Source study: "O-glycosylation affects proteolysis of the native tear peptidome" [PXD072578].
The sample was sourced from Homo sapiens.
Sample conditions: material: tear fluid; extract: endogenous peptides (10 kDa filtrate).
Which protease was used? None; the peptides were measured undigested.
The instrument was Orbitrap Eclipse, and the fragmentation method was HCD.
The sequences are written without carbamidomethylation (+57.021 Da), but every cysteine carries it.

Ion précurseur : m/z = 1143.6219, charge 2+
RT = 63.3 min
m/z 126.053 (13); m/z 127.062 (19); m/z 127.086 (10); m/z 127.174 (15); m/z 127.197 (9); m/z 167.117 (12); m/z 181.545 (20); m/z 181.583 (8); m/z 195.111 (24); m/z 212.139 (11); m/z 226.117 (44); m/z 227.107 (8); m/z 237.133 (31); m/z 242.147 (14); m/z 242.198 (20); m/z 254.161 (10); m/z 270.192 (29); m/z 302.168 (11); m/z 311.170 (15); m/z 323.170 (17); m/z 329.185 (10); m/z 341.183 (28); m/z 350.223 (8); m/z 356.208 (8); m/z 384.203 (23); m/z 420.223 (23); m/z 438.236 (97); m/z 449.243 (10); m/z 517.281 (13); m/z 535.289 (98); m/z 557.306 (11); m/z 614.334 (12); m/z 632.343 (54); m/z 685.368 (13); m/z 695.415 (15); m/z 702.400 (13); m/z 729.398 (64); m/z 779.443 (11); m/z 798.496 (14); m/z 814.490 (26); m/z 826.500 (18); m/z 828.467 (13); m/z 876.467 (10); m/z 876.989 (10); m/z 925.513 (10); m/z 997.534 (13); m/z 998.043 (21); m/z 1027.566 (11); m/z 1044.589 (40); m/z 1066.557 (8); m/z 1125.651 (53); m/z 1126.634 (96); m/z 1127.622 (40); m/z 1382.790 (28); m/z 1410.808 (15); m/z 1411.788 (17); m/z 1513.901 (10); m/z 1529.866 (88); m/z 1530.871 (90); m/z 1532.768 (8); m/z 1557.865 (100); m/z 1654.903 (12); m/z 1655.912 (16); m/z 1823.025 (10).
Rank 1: RIPPPPPAPYGPGIFPPPPPQP [90%]
Formula: C113H164N26O25 | Precursor mass error: -3.0 ppm | Protein match: Submaxillary gland androgen-regulated protein 3B (SMR3B, P02814) | Order not fixed by the main ion series: R1-I2, P3-A8, P9-I14, P20-P22
Marked peaks: 226.117 -> y2-H2O, 227.107 -> y2-NH3, 242.198 -> a2, 270.192 -> b2, 341.183 -> y3, 350.223 -> b3-NH3, 420.223 -> y4-H2O, 438.236 -> y4, 517.281 -> internal-PPPPQ, 535.289 -> y5, 614.334 -> internal-PPPPPQ, 632.343 -> y6, 729.398 -> y7, 779.443 -> b15 2+, 826.500 -> b8, 876.467 -> y8, 1410.808 -> b14, 1529.866 -> a15, 1530.871 -> a15 iso1, 1557.865 -> b15, 1654.903 -> b16, 1655.912 -> b16 iso1